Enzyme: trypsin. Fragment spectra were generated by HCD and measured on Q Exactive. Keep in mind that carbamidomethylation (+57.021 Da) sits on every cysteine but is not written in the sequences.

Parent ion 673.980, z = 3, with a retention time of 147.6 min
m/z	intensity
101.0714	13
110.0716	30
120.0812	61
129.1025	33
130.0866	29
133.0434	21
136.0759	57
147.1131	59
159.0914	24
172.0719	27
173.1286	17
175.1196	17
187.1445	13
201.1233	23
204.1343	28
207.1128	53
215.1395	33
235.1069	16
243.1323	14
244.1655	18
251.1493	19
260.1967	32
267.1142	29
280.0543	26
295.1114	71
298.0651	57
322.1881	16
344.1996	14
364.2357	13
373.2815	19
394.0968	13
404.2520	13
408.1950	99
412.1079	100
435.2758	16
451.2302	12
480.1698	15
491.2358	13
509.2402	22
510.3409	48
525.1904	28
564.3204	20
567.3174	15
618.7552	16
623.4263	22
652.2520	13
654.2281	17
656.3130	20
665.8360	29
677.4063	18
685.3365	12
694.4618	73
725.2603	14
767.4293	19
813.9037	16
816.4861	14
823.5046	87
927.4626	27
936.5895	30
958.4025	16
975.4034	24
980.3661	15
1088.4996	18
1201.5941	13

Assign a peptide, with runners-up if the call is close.
SFGGSTDPCALCSLYSIGK (confidence 0.99)

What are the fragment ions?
{"120.08": "F immonium", "129.10": "y1-H2O", "130.09": "y1-NH3", "133.04": "C(cam) immonium", "136.08": "Y immonium", "147.11": "y1", "204.13": "y2", "207.11": "a2", "235.11": "b2", "404.25": "y4", "567.32": "y5", "652.25": "b7", "767.43": "y7", "927.46": "y8", "980.37": "b10"}

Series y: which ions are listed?
y1, y2, y4, y5, y7 and y8.

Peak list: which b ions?
b2, b7 and b10.

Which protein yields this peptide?
Macrophage migration inhibitory factor (MIF, Q02960, Gallus gallus), residues 49 to 67.